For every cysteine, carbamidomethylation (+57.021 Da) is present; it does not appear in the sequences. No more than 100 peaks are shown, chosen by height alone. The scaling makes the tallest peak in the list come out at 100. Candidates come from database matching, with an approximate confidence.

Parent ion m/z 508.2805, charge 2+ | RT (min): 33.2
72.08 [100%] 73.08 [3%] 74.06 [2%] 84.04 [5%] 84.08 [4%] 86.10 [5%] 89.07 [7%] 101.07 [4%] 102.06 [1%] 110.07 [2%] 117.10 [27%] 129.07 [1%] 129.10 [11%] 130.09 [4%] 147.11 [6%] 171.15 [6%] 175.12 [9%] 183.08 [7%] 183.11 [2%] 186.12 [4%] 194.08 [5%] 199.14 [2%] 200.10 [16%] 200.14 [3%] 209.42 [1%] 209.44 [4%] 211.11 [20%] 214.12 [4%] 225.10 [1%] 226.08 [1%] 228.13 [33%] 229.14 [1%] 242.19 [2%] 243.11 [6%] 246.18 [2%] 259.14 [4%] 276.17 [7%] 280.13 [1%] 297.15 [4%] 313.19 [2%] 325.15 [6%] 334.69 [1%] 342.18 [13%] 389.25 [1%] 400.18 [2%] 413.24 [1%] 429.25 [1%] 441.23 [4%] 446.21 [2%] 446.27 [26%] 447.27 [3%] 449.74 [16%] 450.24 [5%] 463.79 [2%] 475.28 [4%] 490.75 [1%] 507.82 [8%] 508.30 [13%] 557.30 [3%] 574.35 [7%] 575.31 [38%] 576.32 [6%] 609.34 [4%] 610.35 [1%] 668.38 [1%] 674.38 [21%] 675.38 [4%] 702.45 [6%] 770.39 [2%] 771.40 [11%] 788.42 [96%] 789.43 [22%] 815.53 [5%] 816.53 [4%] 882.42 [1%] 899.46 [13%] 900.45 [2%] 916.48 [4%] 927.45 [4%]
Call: VQNVEGITR [almost certain, 99%]
Calculated monoisotopic mass: 1014.5458 Da | Precursor error: +0.6 ppm | Bond coverage: 8 of 8 | Source protein: Lrp/AsnC family transcriptional regulator (RAM_08855, A0A9R0NTF5) | Position in protein: 60-68 | Neutral mass: 1014.546 Da | Order not fixed by the main ion series: none
Peaks accounted for: imm(V) at 72.08, y7 at 788.42, y5 at 575.31, b2 at 228.13, y4 at 446.27, y7 M+1 at 789.43, y6 at 674.38, b2-NH3 at 211.11, y8-H2O 2+ at 449.74, b3 at 342.18, y8-NH3 at 899.46, y7-NH3 at 771.40, y1 at 175.12, y2 at 276.17, y5 M+1 at 576.32, b3-NH3 at 325.15, int QN at 243.11, imm(L/I) at 86.10, imm(E-H2O) at 84.04, y8-NH3 2+ at 450.24, y6 M+1 at 675.38, y2-NH3 at 259.14, y8 at 916.48, int NV at 214.12, int NV-CO at 186.12, imm(Q) at 101.07, imm(V) M+1 at 73.08, y4 M+1 at 447.27, y5-H2O at 557.30, a2 at 200.14, imm(T) at 74.06, int NVEG at 400.18, y8-NH3 M+1 at 900.45, b2 M+1 at 229.14, y3 at 389.25, y4-NH3 at 429.25, imm(E) at 102.06

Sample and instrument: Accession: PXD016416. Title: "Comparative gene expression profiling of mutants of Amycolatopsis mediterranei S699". The specimen is from Amycolatopsis mediterranei S699. Recorded for this sample: material: cells. The protease here was trypsin. Tandem mass spectra were obtained on Q Exactive.